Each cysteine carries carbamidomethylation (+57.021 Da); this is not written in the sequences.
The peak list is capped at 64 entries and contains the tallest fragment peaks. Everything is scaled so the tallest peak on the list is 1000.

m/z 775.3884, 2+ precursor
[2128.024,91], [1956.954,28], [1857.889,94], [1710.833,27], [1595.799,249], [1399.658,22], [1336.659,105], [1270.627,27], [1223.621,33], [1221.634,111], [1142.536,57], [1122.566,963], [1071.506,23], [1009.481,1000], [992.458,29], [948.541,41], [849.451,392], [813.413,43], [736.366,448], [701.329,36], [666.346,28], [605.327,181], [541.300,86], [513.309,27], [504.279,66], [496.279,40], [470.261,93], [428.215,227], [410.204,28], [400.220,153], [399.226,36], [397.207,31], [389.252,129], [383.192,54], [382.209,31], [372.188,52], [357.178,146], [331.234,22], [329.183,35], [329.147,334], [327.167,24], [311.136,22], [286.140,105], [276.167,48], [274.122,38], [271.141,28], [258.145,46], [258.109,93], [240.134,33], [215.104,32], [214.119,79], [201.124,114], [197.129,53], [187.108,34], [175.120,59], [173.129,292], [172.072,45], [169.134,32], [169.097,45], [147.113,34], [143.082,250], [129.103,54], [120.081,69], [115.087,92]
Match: AAADVLCIMTDLTR - 99%
Mods: only the fixed ones | Theoretical neutral mass: 1548.7640 Da | Precursor mass error: -1.1 ppm | Bonds covered: 12 of 13 | Protein: Invariant surface glycoprotein (Tb927.5.309b, B2ZWC1) | Precursor neutral mass: 1548.762 Da | Residues whose order the peaks leave open: none
Explained peaks: 1009.481 y(8); 1122.566 y(9); 736.366 y(6); 849.451 y(7); 329.147 b(4); 143.082 b(2); 428.215 b(5); 605.327 y(5); 400.220 a(5); 357.178 internal AADV; 389.252 y(3); 1221.634 y(10); 286.140 internal ADV; 1336.659 y(11); 258.109 internal AAD; 115.087 a(2); 541.300 b(6); 214.119 b(3); 504.279 y(4); 175.120 y(1); 276.167 y(2); 274.122 internal LC; 701.329 b(7); 399.226 internal ADVL; 187.108 internal DV-CO; 215.104 internal DV; 992.458 y(8)-NH3; 410.204 b(5)-H2O; 311.136 b(4)-H2O

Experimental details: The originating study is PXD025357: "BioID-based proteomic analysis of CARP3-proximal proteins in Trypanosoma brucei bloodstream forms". The sample was prepared from Trypanosoma brucei. Sample conditions: material: cells; time: bloodstream form. Digestion protease: trypsin. Measurements were performed with Q Exactive as the instrument. Fragments with a clear isotope pattern were recalculated as singly charged ions.